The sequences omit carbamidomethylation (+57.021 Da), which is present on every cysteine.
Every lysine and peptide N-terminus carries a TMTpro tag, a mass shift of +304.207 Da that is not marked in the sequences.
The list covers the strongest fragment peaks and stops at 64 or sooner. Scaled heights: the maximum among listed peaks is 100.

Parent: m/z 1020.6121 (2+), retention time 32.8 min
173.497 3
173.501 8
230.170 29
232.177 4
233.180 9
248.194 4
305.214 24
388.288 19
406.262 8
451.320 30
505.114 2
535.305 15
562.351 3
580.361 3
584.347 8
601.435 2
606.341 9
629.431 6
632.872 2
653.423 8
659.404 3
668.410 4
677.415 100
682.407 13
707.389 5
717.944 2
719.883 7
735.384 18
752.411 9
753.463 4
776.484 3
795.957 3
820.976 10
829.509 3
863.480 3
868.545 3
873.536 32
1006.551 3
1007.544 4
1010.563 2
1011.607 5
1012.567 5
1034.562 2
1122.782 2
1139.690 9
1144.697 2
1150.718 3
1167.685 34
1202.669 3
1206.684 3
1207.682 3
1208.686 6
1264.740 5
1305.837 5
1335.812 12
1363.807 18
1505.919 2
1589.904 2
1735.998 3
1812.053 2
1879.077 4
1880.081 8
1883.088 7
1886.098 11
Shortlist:
#1 TEAEKPVPEK (99%)
Mods: only the fixed ones | Elemental formula: C73[13C]21H157N15[15N]6O27 | Mass error: +0.6 ppm | Matched intensity: 67% | Backbone bonds with an ion: 9 of 9 | Protein: Protein piccolo (Pclo, Q9JKS6) | Residues: 1116-1125 | Order not fixed by the main ion series: none
Fragment annotation:
- y_1+, 451.320
- y_2+, 580.361
- y_3+, 677.415
- y_4+, 776.484
- y_5+, 873.536
- y_6+, 1305.837
- y_6++, 653.423
- y_7++, 717.944
- y_8+, 1505.919
- y_8++, 753.463
- b_1+, 406.262
- b_2+, 535.305
- b_3+, 606.341
- b_4+, 735.384
- b_5+, 1167.685
- b_5++, 584.347
- b_6+, 1264.740
- b_6++, 632.872
- b_7+, 1363.807
- b_7++, 682.407
- b_9+, 1589.904
- y_2-H2O+, 562.351
- y_3-H2O+, 659.404
- a_4+, 707.389
- a_5+, 1139.690
- a_7+, 1335.812
- precursor-H2O++, 1011.607
- internal-KPV, 629.431
- intact tag, 305.214

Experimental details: The sample originates from Rattus norvegicus. Recorded for this sample: material: whole brain. Protease used: trypsin. Fragmentation: HCD; instrument: Orbitrap Fusion.